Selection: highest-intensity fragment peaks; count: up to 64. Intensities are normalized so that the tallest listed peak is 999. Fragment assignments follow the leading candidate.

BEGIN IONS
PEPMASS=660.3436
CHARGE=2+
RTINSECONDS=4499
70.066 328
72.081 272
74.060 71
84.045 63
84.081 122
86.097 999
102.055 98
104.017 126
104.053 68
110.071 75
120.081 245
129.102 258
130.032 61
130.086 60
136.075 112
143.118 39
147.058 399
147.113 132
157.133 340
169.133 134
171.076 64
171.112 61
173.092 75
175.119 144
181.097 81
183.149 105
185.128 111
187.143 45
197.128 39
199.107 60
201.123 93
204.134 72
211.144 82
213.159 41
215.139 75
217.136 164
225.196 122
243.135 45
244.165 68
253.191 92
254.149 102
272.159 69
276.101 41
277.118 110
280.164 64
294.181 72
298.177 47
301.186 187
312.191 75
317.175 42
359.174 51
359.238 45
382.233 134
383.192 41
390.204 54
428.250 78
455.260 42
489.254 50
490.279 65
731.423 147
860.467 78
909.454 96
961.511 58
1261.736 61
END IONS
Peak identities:
ion	m/z
immonium T	74.060
immonium E-H2O	84.045
immonium L/I	86.097
immonium E	102.055
immonium M	104.053
a2	157.133
y1	175.119
b2	185.128
b3	359.174
y3	359.238
y4	490.279
y7	731.423
y8	860.467
y9	961.511
Candidate peptides:
1. AIC(pam)TEAGLMALR	99%
Modified residues: propionamide on C3
Molecular formula: C55H98N16O17S2
Calculated mass: 1318.6737 Da
Precursor error: -0.8 ppm
Intensity explained: 31%
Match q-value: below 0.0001
Stretches of unproven order: A1-I2, A6-L8, A10-L11

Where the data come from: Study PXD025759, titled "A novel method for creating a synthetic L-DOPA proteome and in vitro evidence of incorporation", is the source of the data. Organism(s): Homo sapiens. Sample conditions: strain: SH-SY5Y; material: cell lysate tryptic digest (pooled, untreated cells); treatment: none (unconverted control digest); dose: none. Enzyme used for proteolysis: trypsin. Instrument for these spectra: Q Exactive.